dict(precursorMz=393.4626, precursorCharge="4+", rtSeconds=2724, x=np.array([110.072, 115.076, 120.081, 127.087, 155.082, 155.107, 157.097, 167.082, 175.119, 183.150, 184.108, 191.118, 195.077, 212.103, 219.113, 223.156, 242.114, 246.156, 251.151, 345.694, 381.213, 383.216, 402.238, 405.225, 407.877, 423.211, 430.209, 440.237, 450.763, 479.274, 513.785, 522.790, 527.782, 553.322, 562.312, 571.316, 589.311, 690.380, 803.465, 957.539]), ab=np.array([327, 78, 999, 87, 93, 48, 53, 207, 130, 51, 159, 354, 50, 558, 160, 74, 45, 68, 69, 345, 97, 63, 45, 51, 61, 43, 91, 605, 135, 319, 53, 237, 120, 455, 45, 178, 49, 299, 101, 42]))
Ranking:
#1 FAPNPSGPLHIGHAR (prob. 0.99)
Mods: none; Chemical formula: C71H107N23O18; Theoretical neutral mass: 1569.8164 Da; Error: +3.1 ppm; Protein: Glutamate--tRNA ligase (gltX, Q6LYI0); Observed mass: 1569.821 Da; Residues whose order the peaks leave open: F1-A2, P3-N4
Annotated peaks: [(110.072, "immonium H"), (120.081, "immonium F"), (127.087, "internal-GP-CO"), (155.082, "internal-GP"), (175.119, "y1"), (184.108, "internal-PN-CO"), (191.118, "a2"), (212.103, "internal-PN"), (219.113, "b2"), (223.156, "internal-LH-CO"), (242.114, "internal-PSG"), (246.156, "y2"), (251.151, "internal-LH"), (345.694, "y6(2+)"), (381.213, "y11(3+)"), (383.216, "y3"), (402.238, "y7(2+)"), (405.225, "internal-GPLH"), (423.211, "y4-NH3"), (430.209, "b4"), (440.237, "y4"), (450.763, "y8(2+)"), (479.274, "y9(2+)"), (513.785, "y10-H2O(2+)"), (522.790, "y10(2+)"), (553.322, "y5"), (562.312, "y11-H2O(2+)"), (571.316, "y11(2+)"), (589.311, "internal-PSGPLH"), (690.380, "y6"), (803.465, "y7"), (957.539, "y9")]

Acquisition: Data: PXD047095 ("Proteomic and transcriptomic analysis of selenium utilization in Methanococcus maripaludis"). Sampled organism(s): Methanococcus maripaludis. Sample details: strain: JJ (DSM 2067); genome: CP026606; material: cells; medium: McSe medium. Digestion enzyme: trypsin. Acquired on Q Exactive with HCD.